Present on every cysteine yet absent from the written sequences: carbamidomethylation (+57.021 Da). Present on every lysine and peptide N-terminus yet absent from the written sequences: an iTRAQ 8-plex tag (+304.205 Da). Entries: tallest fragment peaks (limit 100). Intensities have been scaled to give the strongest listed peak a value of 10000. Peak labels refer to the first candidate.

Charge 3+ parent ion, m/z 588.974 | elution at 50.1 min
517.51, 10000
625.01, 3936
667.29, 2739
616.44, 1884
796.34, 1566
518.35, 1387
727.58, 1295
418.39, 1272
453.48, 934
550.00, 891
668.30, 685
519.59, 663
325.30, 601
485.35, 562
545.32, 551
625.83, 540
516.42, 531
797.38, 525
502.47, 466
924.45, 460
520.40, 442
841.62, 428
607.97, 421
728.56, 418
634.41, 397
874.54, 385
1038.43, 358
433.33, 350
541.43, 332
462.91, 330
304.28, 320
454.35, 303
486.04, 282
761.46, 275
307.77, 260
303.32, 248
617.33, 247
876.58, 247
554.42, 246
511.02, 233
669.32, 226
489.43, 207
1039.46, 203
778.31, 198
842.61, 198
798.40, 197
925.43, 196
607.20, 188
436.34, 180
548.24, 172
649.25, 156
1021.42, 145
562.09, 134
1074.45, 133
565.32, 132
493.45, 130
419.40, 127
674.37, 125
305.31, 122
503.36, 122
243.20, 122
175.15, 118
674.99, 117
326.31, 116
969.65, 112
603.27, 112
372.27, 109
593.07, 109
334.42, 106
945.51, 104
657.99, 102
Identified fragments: 304.28 -> y2, 418.39 -> b1, 419.40 -> b1 isotope, 433.33 -> y3, 462.91 -> y7(2+), 485.35 -> b6(2+), 489.43 -> a2, 517.51 -> b2, 518.35 -> b2 isotope, 550.00 -> b7(2+), 625.01 -> y10(2+), 667.29 -> y5, 668.30 -> y5 isotope, 727.58 -> b4, 728.56 -> b4 isotope, 796.34 -> y6, 797.38 -> y6 isotope, 841.62 -> b5, 842.61 -> b5 isotope, 924.45 -> y7, 925.43 -> y7 isotope, 969.65 -> b6, 1038.43 -> y8, 1039.46 -> y8 isotope
Peptide: LVPLNQESM[Oxidation]EER
Assignment confidence: secure, 99%
Mods: oxidation on M9; Molecular formula: C67[13C]7H125N20[15N]O26S; Calculated monoisotopic mass: 1763.9031 Da; Explained intensity: 67%; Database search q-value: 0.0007; From protein: Nuclear pore complex protein Nup93 (Nup93, Q66HC5); Residues: 719-730

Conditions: The sample was sourced from Rattus rattus. Sample details: material: INS-1E insulinoma cells; strain: INS-1E. Protease for the digest: trypsin. Instrument: LTQ Orbitrap Velos, CID. Low-resolution MS/MS; allow 0.5 m/z on fragment masses.